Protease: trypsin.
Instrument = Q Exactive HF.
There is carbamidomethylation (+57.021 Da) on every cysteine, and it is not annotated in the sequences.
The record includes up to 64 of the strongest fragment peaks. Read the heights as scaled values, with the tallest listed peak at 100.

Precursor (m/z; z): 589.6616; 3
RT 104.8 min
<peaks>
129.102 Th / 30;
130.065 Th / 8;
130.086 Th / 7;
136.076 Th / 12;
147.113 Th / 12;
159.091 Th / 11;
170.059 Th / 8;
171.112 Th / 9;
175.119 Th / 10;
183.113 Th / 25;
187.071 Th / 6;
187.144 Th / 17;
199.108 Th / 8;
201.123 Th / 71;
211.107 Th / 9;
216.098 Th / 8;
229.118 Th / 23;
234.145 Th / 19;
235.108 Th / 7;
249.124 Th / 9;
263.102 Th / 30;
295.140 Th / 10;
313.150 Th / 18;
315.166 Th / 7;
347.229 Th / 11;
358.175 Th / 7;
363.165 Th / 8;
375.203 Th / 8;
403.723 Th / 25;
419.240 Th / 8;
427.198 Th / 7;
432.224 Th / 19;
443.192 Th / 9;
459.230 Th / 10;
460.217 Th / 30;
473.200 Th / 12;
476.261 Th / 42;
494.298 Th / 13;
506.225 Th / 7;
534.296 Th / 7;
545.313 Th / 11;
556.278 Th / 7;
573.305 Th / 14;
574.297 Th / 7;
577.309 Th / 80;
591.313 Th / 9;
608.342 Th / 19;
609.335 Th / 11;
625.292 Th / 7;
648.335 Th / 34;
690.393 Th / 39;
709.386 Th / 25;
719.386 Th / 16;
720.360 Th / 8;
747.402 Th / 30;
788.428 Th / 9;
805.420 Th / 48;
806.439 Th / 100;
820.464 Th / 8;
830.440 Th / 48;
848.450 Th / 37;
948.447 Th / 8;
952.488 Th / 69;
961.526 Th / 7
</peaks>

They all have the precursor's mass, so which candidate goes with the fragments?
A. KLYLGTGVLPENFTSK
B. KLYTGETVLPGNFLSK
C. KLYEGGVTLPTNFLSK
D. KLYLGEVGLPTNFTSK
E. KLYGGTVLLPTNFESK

It is C, KLYEGGVTLPTNFLSK.

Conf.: very strong
Fragment matches:
129.102 y1-H2O
130.086 y1-NH3
136.076 imm. Y
147.113 y1
234.145 y2
295.140 internal PTN-H2O
313.150 internal PTN
315.166 internal GGVT
347.229 y3
363.165 internal TNF
375.203 internal NFL
403.723 y7²⁺
460.217 internal PTNF
494.298 y4
534.296 b4
573.305 b5-H2O
591.313 b5
608.342 y5
648.335 b6
709.386 y6
747.402 b7
788.428 y7-H2O
806.439 y7
830.440 b8-H2O
848.450 b8
961.526 b9